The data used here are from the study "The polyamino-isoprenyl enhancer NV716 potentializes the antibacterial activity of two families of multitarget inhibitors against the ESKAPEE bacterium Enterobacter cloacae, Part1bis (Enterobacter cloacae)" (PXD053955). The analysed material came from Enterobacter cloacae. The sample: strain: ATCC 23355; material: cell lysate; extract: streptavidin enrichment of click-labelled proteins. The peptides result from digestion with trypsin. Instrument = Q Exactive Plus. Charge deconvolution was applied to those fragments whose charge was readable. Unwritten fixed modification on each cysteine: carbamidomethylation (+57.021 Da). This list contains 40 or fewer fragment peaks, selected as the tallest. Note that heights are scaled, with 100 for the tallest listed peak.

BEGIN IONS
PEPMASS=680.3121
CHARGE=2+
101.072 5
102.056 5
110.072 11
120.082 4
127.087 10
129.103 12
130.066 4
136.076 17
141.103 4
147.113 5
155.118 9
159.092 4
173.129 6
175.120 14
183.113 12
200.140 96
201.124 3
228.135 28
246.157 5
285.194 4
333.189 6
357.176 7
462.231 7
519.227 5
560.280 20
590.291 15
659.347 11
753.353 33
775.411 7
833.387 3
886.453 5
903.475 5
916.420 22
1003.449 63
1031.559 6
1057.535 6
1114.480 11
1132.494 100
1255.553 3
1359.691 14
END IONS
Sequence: NIESYYQETGR (99%)
Modifications: none; Calculated monoisotopic mass: 1358.6103 Da; Mass error: -0.4 ppm; Cleavages seen: 8 of 10; Measured neutral mass: 1358.610 Da
Matched peaks:
- 101.072: Imm-Q
- 102.056: Imm-E
- 136.076: Imm-Y
- 175.120: y1
- 200.140: a2
- 228.135: b2
- 333.189: y3
- 357.176: b3
- 462.231: y4
- 590.291: y5
- 753.353: y6
- 916.420: y7
- 1003.449: y8
- 1114.480: y9-H2O
- 1132.494: y9